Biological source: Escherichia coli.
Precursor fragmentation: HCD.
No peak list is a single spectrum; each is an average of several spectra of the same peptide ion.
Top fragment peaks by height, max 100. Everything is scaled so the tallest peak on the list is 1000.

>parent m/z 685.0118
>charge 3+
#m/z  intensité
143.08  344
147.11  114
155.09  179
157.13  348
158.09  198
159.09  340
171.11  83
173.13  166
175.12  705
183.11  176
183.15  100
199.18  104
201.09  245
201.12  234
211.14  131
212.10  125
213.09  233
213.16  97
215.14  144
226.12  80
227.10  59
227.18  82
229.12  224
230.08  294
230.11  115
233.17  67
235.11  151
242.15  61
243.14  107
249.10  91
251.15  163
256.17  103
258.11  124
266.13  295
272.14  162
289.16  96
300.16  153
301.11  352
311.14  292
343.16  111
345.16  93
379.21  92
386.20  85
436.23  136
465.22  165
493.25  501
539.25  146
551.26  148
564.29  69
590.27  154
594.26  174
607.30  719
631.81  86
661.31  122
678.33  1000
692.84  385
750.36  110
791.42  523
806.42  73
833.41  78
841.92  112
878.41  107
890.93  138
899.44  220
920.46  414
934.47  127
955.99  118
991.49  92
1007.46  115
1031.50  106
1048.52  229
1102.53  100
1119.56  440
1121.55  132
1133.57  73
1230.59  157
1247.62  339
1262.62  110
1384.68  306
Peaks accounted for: y1 +R (175.12) | y2 +N (289.16) | y3 +F (436.23) | y4 +G (493.25) | y5 +N (607.30) | y6 +A (678.33) | y7 +L (791.42) | y8 +E (920.46) | y9 +Q (1048.52) | y10 +A (1119.56) | y11 +Q (1247.62) | y12 +H (1384.68) | y12 2+ (692.84) | y15 2+ +NAI (841.92) | y16 2+ +D (899.44) | y17 2+ +I (955.99) | y18 2+ +A (991.49) | b2 +AA (143.08) | b3 +I (256.17) | b8 (806.42) | b9 +Q (934.47) | b11 +AQ (1133.57) | b12 +E (1262.62) | b12 2+ (631.81) | y1-NH3 (158.09) | y2-NH3 (272.14) | y5-NH3 (590.27) | y6-NH3 (661.31) | y9-NH3 (1031.50) | y10-NH3 (1102.53) | y11-NH3 (1230.59) | y15-NH3 2+ (833.41) | y16-NH3 2+ (890.93) | b6-NH3 (539.25) | int ID-CO (201.12) | int EL-CO (215.14) | int ID (229.12) | int DN (230.08) | int QE-CO (230.11) | int EL (243.14) | int IH (251.15) | int QE (258.11) | int HQ (266.13) | int AID (300.16) | int DNA (301.11) | int IDN (343.16) | int IHQ (379.21) | int HQAQ (465.22)
Proposed peptides:
1) AAIDNAIHQAQELANGFNR, 0.99
Modified residues: none; Calculated mass: 2052.0137 Da; Explained intensity: 72%; Bond coverage: 16 of 18